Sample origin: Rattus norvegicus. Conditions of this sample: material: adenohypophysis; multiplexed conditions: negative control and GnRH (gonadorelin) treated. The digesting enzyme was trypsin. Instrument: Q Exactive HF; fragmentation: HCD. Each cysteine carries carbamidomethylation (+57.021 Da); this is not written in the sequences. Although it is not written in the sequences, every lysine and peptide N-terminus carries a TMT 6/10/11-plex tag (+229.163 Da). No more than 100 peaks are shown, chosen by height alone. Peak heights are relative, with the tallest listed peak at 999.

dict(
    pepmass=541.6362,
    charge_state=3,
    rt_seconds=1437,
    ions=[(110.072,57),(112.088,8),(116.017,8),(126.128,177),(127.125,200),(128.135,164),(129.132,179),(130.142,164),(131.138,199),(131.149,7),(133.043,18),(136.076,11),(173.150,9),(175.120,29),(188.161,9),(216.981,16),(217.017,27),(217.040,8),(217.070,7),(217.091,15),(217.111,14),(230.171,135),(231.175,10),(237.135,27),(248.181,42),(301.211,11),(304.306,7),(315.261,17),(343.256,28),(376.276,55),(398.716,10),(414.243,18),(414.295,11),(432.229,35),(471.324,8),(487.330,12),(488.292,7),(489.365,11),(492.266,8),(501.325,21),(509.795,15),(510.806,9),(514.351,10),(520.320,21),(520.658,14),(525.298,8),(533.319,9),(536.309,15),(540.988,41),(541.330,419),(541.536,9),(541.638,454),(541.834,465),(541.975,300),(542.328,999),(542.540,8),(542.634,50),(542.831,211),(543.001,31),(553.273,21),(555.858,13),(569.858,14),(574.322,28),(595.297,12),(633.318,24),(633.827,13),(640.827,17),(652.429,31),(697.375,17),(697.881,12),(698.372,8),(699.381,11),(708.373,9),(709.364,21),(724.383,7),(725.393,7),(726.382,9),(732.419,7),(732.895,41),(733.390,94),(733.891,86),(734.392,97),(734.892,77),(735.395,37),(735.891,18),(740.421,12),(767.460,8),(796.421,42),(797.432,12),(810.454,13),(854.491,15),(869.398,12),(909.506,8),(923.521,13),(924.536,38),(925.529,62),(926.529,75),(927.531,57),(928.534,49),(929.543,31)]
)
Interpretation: IACPRPYCK
Probability: 99%
Modifications: only the fixed ones | Molecular formula: C66[13C]8H121N17[15N]2O17S2 | Backbone bonds with an ion: 7 of 8 | Protein's organism: Rattus norvegicus | Measured neutral mass: 1621.887 Da | Order taken from the database: P4-R5
Identified fragments: {"112.088": "imm. R-NH3", "126.128": "reporter", "127.125": "reporter", "128.135": "reporter", "129.132": "reporter", "130.142": "reporter", "131.138": "reporter", "131.149": "reporter", "133.043": "imm. C(cam)", "136.076": "imm. Y", "230.171": "tag ion", "231.175": "tag ion+i", "315.261": "a1", "343.256": "b1", "376.276": "y1", "398.716": "y4²⁺", "414.243": "b5²⁺", "414.295": "b2", "525.298": "y6²⁺", "536.309": "y2", "541.638": "prec³⁺", "541.975": "prec³⁺+i", "574.322": "b3", "640.827": "y8²⁺", "699.381": "y3", "796.421": "y4", "797.432": "y4+i", "810.454": "b5-NH3", "924.536": "b6"}